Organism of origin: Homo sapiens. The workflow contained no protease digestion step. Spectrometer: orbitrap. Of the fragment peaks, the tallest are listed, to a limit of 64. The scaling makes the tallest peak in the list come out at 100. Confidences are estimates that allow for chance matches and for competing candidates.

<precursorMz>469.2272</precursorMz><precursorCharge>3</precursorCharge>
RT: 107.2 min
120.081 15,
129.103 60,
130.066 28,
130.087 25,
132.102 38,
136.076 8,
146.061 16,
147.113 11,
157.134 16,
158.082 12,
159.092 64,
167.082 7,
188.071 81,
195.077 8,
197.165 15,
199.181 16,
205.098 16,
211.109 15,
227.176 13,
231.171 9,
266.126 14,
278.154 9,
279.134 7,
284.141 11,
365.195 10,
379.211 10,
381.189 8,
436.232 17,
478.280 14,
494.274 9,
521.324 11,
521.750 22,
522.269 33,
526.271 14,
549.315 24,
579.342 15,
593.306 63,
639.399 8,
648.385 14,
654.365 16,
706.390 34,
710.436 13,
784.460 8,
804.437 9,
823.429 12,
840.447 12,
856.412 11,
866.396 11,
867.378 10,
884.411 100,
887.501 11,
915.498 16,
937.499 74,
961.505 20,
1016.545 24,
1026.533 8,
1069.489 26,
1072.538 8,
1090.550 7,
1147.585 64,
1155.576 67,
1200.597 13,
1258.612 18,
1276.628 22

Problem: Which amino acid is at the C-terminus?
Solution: It is tryptophan (W).

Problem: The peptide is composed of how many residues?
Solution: Its length is 10 residues.

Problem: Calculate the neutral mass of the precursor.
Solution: Neutral mass = 3 × (m/z − 1.00728) = 1404.660 Da.

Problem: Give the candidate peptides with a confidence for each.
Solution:
1. EEMERARWLW, probability 99%

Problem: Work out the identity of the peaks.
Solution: W immonium = 159.092 | y(1) = 205.098 | b(7)-H2O = 884.411 | y(6) = 887.501 | y(7) = 1016.545 | y(8) = 1147.585 | y(9)-H2O = 1258.612 | y(9) = 1276.628